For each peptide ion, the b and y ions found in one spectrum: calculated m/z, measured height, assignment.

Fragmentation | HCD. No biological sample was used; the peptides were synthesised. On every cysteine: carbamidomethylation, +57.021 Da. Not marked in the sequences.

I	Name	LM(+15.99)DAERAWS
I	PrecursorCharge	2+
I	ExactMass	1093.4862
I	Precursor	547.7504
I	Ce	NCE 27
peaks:
MZ=106.050|INT=40 <y1>
MZ=261.127|INT=290 <b2>
MZ=292.129|INT=80 <y2>
MZ=366.671|INT=20 <b6²⁺>
MZ=376.154|INT=110 <b3>
MZ=402.189|INT=80 <b7²⁺>
MZ=447.191|INT=40 <b4>
MZ=491.208|INT=200 <y8²⁺>
MZ=495.229|INT=230 <b8²⁺>
MZ=519.267|INT=90 <y4>
MZ=576.233|INT=10 <b5>
MZ=648.310|INT=130 <y5>
MZ=719.347|INT=170 <y6>
MZ=732.334|INT=30 <b6>
MZ=803.372|INT=200 <b7>
MZ=834.374|INT=999 <y7>
MZ=981.409|INT=170 <y8>
MZ=989.451|INT=40 <b8>
//

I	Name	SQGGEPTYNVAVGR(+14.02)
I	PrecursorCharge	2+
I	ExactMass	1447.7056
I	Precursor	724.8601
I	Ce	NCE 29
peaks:
MZ=189.135|INT=20 <y1>
MZ=216.098|INT=240 <b2>
MZ=246.156|INT=60 <y2>
MZ=273.119|INT=50 <b3>
MZ=330.141|INT=40 <b4>
MZ=345.224|INT=20 <y3>
MZ=416.262|INT=110 <y4>
MZ=459.183|INT=110 <b5>
MZ=495.772|INT=240 <y9²⁺>
MZ=515.330|INT=40 <y5>
MZ=629.373|INT=80 <y6>
MZ=792.436|INT=80 <y7>
MZ=893.484|INT=40 <y8>
MZ=990.537|INT=999 <y9>
MZ=1119.579|INT=20 <y10>
MZ=1176.601|INT=50 <y11>
MZ=1233.622|INT=290 <y12>
//

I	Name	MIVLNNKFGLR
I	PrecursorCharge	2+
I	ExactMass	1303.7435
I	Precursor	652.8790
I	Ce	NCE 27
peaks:
MZ=175.119|INT=130 <y1>
MZ=245.132|INT=779 <b2>
MZ=344.200|INT=450 <b3>
MZ=345.224|INT=110 <y3>
MZ=424.741|INT=70 <y7²⁺>
MZ=481.283|INT=370 <y8²⁺>
MZ=492.293|INT=180 <y4>
MZ=530.817|INT=999 <y9²⁺>
MZ=571.327|INT=30 <b5>
MZ=587.359|INT=150 <y10²⁺>
MZ=620.388|INT=100 <y5>
MZ=685.370|INT=30 <b6>
MZ=734.431|INT=150 <y6>
MZ=848.474|INT=599 <y7>
MZ=960.534|INT=40 <b8>
MZ=961.558|INT=549 <y8>
MZ=1060.626|INT=490 <y9>
MZ=1173.710|INT=30 <y10>
//

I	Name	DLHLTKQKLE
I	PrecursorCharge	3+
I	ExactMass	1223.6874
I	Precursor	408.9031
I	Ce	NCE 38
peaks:
MZ=148.060|INT=745 <y1>
MZ=229.118|INT=73 <b2>
MZ=240.134|INT=745 <b4²⁺>
MZ=261.145|INT=254 <y2>
MZ=323.200|INT=18 <y5²⁺>
MZ=366.177|INT=999 <b3>
MZ=373.724|INT=36 <y6²⁺>
MZ=389.239|INT=327 <y3>
MZ=430.266|INT=73 <y7²⁺>
MZ=479.261|INT=145 <b4>
MZ=498.795|INT=73 <y8²⁺>
MZ=517.298|INT=109 <y4>
MZ=580.309|INT=73 <b5>
MZ=645.393|INT=73 <y5>
MZ=746.441|INT=109 <y6>
MZ=859.525|INT=36 <y7>
//

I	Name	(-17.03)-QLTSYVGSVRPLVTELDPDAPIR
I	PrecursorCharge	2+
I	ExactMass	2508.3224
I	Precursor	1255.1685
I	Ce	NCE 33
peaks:
MZ=175.119|INT=60 <y1>
MZ=385.256|INT=50 <y3>
MZ=413.203|INT=10 <b4>
MZ=456.293|INT=719 <y4>
MZ=576.266|INT=20 <b5>
MZ=668.373|INT=999 <y6>
MZ=675.335|INT=20 <b6>
MZ=896.484|INT=20 <y8>
MZ=1074.558|INT=30 <b10>
MZ=1126.574|INT=10 <y10>
MZ=1435.779|INT=30 <y13>
MZ=1613.853|INT=20 <b15>
MZ=1841.964|INT=280 <b17>
//